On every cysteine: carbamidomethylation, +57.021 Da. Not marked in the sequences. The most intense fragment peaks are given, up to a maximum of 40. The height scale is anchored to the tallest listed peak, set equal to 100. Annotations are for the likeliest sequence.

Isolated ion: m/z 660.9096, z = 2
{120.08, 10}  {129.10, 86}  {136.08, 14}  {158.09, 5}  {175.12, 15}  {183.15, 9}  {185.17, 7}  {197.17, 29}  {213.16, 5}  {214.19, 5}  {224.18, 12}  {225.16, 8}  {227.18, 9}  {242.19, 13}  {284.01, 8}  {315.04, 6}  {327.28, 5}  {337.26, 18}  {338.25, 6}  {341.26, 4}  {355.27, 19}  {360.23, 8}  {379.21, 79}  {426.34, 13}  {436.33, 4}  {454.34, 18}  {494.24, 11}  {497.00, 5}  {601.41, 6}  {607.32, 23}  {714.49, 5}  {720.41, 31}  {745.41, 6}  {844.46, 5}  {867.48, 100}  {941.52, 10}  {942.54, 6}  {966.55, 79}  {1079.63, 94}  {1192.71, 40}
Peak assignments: 175.12 (y1), 379.21 (y3), 494.24 (y4), 607.32 (y5), 720.41 (y6), 867.48 (y7), 966.55 (y8), 1079.63 (y9), 1192.71 (y10), 242.19 (b2), 355.27 (b3), 454.34 (b4), 601.41 (b5), 714.49 (b6), 158.09 (y1-NH3), 224.18 (b2-H2O), 225.16 (b2-NH3), 337.26 (b3-H2O), 338.25 (b3-NH3), 436.33 (b4-H2O), 214.19 (a2), 327.28 (a3), 426.34 (a4), 185.17 (LV-CO internal), 213.16 (LV internal), 227.18 (LL internal), 360.23 (LVF internal), 120.08 (imm F)
Best hit: KLLVFLLDGFR, 0.99
PTMs: none | Molecular formula: C65H105N15O14 | Precursor error: +6.1 ppm | Share of listed intensity explained: 78% | Backbone bonds with an ion: 9 of 10 | Organism: Homo sapiens | Measured neutral mass: 1319.805 Da | Residues whose order the peaks leave open: G9-F10

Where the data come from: Sample: Homo sapiens. Enzymatic digestion was performed using trypsin. For these spectra the fragmentation method was HCD.